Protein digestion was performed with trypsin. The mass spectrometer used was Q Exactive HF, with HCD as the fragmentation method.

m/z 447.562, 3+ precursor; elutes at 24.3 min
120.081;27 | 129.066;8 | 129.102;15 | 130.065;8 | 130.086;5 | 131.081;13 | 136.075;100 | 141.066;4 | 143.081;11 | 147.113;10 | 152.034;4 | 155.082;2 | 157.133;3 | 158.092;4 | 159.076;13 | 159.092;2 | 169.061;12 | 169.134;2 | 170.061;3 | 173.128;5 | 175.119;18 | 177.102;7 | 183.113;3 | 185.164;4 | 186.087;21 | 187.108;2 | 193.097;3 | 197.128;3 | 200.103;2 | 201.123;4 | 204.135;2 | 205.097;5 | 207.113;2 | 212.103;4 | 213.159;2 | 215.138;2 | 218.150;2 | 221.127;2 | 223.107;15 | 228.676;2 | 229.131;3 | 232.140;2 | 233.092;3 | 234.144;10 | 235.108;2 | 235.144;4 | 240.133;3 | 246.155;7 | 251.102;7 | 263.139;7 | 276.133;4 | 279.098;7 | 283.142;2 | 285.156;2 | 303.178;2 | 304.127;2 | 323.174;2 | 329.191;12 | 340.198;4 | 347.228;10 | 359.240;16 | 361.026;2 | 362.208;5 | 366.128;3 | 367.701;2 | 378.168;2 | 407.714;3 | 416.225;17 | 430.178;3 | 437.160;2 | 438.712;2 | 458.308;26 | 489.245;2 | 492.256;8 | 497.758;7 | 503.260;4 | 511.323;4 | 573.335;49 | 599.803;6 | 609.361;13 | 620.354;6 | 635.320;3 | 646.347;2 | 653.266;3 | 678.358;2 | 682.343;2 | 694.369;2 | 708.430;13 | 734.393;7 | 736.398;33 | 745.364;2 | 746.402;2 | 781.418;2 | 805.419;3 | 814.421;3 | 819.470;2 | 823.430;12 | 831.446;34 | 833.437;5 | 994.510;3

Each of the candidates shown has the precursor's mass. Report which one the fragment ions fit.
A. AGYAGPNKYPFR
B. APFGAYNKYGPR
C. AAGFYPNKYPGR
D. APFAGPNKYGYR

Answer: C

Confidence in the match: secure
Peaks accounted for:
| m/z | ion |
|---|---|
| 175.119 | y1+ |
| 232.140 | y2+ |
| 329.191 | y3+ |
| 492.256 | y4+ |
| 620.354 | y5+ |
| 734.393 | y6+ |
| 367.701 | y6++ |
| 831.446 | y7+ |
| 416.225 | y7++ |
| 994.510 | y8+ |
| 497.758 | y8++ |
| 599.803 | y10++ |
| 635.320 | y11++ |
| 143.081 | b2+ |
| 200.103 | b3+ |
| 158.092 | y1-NH3+ |
| 814.421 | y7-NH3+ |
| 407.714 | y7-NH3++ |
| 489.245 | y8-NH3++ |
| 276.133 | internal AGF |
| 340.198 | internal PNK |
| 503.260 | internal YPNK |
| 120.081 | F immonium |
| 136.075 | Y immonium |